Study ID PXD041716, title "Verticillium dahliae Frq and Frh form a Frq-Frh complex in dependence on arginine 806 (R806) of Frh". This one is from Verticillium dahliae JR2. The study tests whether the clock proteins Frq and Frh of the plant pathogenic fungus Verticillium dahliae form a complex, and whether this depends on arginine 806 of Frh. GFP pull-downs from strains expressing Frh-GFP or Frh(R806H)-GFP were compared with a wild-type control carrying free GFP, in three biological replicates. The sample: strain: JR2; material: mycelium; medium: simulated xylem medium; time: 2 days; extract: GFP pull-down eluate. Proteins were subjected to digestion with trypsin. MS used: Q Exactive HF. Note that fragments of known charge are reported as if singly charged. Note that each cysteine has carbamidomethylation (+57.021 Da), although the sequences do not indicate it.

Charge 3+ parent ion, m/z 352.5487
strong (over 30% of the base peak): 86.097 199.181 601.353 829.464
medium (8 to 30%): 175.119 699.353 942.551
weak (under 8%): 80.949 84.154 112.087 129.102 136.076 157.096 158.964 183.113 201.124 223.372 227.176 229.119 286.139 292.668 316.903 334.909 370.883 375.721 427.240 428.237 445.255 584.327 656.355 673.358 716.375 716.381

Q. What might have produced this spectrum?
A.
1. LILDGVNRR - very strong, 99%

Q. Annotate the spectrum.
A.
86.097 → L/I immonium
601.353 → y5
829.464 → y7
199.181 → a2
942.551 → y8
175.119 → y1
699.353 → y6-NH3
428.237 → y3-NH3
584.327 → y5-NH3
129.102 → internal GV-CO
112.087 → R-NH3 immonium
227.176 → b2
201.124 → internal LD-CO
229.119 → internal LD
716.381 → y6
286.139 → internal LDG
292.668 → y5-NH3++
157.096 → internal GV
427.240 → internal GVNR

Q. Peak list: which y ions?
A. y1, y5, y6, y7 and y8.

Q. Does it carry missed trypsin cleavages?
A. Missed after R8; count 1.

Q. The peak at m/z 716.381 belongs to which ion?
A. Peak at m/z 716.381, assigned y6: the last 6 residues (DGVNRR), charge 1+.

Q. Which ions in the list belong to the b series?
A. b2.